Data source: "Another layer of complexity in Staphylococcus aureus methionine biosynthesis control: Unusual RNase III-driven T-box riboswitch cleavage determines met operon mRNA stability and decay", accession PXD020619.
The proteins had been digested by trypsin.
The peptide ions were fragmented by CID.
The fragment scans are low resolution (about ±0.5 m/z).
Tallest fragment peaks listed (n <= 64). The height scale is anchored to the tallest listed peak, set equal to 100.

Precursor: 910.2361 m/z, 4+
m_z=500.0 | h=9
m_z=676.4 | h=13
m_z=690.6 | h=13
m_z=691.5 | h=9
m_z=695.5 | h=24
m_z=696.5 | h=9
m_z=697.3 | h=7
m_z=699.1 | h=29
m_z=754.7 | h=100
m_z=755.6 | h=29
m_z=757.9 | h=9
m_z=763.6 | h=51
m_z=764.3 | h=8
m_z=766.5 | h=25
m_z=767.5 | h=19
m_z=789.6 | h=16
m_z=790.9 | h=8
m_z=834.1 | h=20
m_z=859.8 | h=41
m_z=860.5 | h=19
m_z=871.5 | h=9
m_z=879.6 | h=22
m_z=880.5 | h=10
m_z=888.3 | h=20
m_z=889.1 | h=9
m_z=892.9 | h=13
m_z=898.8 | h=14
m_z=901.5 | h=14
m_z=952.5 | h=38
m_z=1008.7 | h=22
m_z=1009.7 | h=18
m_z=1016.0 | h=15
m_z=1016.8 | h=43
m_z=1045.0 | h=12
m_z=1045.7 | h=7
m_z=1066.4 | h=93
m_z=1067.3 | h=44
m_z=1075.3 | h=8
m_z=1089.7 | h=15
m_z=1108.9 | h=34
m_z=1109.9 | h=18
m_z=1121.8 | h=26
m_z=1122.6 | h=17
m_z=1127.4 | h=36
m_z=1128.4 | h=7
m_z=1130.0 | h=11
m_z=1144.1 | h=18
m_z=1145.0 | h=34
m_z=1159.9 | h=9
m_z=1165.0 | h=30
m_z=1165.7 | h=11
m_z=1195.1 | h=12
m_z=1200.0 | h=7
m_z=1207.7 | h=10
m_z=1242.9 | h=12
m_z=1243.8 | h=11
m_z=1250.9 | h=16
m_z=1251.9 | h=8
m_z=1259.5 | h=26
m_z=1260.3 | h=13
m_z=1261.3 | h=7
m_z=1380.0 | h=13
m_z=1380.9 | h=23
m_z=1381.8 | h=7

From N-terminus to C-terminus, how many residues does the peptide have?
34 residues.

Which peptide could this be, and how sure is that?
{"RFALPNAEVMIHQPLGGAQGQATEIEIAANHILK": "99%"}

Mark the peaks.
695.5 is y6+, 766.5 is y7+, 879.6 is y8+, 1008.7 is y9+, 1121.8 is y10+, 1066.4 is y21++, 500.0 is b9++, 1242.9 is b11+, 690.6 is b12++, 754.7 is b13++, 859.8 is b15++, 888.3 is b16++, 1108.9 is b21++, 1144.1 is b22++, 763.6 is b22+++, 1259.5 is b24++, 1250.9 is y11+ or b24-NH3++, 696.5 is y6+ M+1, 880.5 is y8+ M+1, 1009.7 is y9+ M+1, 1243.8 is b11+ M+1

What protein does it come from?
ATP-dependent Clp protease proteolytic subunit (clpP, A6QF76), residues 112 to 145.

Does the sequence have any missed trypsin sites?
1, after R1.

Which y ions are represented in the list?
y6, y7, y8, y9, y10 and y21.

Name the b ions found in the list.
b9, b11, b12, b13, b15, b16, b21, b22 and b24.